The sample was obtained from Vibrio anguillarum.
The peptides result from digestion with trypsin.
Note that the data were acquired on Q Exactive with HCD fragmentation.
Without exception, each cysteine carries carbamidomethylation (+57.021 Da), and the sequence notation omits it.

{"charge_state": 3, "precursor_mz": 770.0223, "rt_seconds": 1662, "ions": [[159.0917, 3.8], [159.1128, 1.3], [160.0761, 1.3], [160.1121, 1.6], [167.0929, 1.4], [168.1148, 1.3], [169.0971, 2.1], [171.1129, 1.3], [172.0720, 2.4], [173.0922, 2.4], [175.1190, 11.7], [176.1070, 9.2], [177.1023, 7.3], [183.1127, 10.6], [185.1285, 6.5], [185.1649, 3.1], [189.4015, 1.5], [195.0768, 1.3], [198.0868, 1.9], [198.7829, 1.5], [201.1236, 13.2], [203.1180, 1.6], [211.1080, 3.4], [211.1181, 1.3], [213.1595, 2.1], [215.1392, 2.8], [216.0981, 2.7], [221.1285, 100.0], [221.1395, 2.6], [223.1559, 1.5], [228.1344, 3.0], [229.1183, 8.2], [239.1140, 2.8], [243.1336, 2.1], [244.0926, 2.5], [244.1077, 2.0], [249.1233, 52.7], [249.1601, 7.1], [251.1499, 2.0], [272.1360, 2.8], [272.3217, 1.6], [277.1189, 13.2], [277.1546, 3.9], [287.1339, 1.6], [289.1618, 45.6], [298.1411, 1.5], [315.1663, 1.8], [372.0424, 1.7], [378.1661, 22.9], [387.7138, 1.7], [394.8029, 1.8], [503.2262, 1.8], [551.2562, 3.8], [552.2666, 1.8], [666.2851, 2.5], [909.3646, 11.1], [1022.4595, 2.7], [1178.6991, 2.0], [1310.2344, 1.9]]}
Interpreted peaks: 175.1190 is y1 +R; 289.1618 is y2 +N; 551.2562 is y4 +FD; 666.2851 is y5 +D; 909.3646 is y8 +GGE; 1022.4595 is y9 +L; 249.1233 is b2 +TF; 378.1661 is b3 +E; 272.1360 is y2-NH3; 221.1285 is a2; 171.1129 is internal-LG; 172.0720 is internal-NG; 173.0922 is internal-AT; 185.1285 is internal-LA; 185.1649 is internal-VL-CO; 198.0868 is internal-TN-H2O; 201.1236 is internal-EV-CO; 211.1080 is internal-EV-H2O; 211.1181 is internal-TH-CO; 213.1595 is internal-VL; 216.0981 is internal-TN; 223.1559 is internal-HL-CO; 228.1344 is internal-LGG; 229.1183 is internal-EV; 239.1140 is internal-TH; 244.0926 is internal-GGE; 251.1499 is internal-HL; 277.1189 is internal-FE; 287.1339 is internal-ATN
Proposed peptides:
* TFEVLATNGDTHLGGEDFDNR	90%
Modified residues: none
Chemical formula: C98H146N28O37
Precursor mass error: +2.0 ppm
Cleavages seen: 8 of 20
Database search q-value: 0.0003
Source protein: Chaperone protein DnaK (dnaK, A0AAW4BBY5)
Taxon: Vibrio anguillarum
Measured neutral mass: 2307.045 Da